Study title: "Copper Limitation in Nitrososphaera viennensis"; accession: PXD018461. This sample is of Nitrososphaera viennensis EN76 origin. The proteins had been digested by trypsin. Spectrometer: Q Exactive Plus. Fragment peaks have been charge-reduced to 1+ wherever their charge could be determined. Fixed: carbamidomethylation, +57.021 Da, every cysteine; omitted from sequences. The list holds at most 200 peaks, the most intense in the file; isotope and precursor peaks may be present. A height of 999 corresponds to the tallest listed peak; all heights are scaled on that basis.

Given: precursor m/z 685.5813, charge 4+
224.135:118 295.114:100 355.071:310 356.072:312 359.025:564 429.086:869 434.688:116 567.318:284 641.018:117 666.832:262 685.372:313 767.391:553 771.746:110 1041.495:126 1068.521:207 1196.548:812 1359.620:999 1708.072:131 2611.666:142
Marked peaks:
434.69 b7++
567.32 y4
767.39 y6
1068.52 y9
1196.55 b10
1359.62 b11
Likeliest peptide: RM(+15.99)QPDHSITNYVNVDSVAEYEKK 90%
Modified residues: oxidation on M2; Monoisotopic mass: 2738.2970 Da; Cleavages seen: 6 of 22; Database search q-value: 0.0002; Measured neutral mass: 2738.296 Da; Stretches of unproven order: R1-S7, I8-N10, V12-V14, D15-V17, A18-E19, Y20-K23